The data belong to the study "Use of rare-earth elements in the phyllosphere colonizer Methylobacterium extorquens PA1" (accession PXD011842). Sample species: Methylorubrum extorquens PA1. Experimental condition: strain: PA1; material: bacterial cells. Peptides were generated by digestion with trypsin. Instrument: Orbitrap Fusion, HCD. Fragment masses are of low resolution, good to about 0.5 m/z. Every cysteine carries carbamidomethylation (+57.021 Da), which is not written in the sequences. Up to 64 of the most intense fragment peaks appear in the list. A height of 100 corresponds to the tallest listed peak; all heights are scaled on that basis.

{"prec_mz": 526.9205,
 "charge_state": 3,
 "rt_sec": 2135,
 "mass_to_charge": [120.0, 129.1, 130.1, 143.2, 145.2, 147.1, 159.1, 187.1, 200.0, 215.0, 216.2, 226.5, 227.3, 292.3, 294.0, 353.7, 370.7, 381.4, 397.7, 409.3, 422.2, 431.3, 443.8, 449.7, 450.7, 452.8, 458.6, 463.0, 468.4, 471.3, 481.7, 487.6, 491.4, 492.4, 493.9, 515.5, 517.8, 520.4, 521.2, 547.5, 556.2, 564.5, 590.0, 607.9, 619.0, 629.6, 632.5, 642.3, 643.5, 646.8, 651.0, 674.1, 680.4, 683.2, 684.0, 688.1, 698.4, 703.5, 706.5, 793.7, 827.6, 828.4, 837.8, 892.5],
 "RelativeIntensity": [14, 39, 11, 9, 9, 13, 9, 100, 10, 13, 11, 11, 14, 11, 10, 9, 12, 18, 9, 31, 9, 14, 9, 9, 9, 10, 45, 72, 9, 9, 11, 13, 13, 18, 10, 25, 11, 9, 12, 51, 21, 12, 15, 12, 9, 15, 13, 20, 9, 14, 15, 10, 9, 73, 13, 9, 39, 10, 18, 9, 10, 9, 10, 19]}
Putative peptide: TLTGLHYSPAM[Oxidation]DEK [near certain]
Modified residues: oxidation on M11
Precursor mass error: +0.1 ppm
Explained intensity: 28%
Cleavages seen: 4 of 13
Source protein: Aa3-type cytochrome c oxidase subunit IV (BK022_05950, A0A1S1P851)
Residues: 6-19
Protein's organism: Methylorubrum extorquens
Observed mass: 1577.740 Da
Fragment assignments: 187.1 -> a2, 683.2 -> y12^2+, 547.5 -> y9^2+, 129.1 -> y1-18, 632.5 -> y11^2+, 147.1 -> y1, 215.0 -> b2, 468.4 -> b5-18